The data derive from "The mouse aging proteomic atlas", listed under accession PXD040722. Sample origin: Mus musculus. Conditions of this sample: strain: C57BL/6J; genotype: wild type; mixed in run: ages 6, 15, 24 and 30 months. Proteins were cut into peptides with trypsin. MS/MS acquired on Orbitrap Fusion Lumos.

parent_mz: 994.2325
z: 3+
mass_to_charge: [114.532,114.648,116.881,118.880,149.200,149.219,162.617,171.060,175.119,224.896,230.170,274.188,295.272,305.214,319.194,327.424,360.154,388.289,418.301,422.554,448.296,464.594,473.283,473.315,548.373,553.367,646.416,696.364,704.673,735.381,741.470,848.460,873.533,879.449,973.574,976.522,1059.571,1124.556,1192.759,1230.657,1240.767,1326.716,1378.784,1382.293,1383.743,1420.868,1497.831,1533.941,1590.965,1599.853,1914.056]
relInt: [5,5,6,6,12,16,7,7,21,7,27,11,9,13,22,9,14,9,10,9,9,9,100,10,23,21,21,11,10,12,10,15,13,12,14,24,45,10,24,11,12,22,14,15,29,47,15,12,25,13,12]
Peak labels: 175.119 y1 +R, 473.283 y4 +GIQ, 735.381 y6 +FD, 848.460 y7 +I, 976.522 y9 +GA, 448.296 b3 2+ +[+304.2071]-TGK[+304.2071], 553.367 b5 2+ +PL, 1192.759 b6 +S, 646.416 b7 2+ +V, 1420.868 b8 +E, 1533.941 b9 +L, 1590.965 b10 +G, 305.214 whole tag
Leading candidate: [+304.2071]-TGK[+304.2071]PLSVELGP[+15.9949]GIMGAIFDGIQR
Estimated confidence: 70%
Alternative assignments: [+304.2071]-TGK[+304.2071]PLSVELGPGIM[+15.9949]GAIFDGIQR, 30%
Source protein: V-type proton ATPase catalytic subunit A (Atp6v1a, P50516)
Taxon: Mus musculus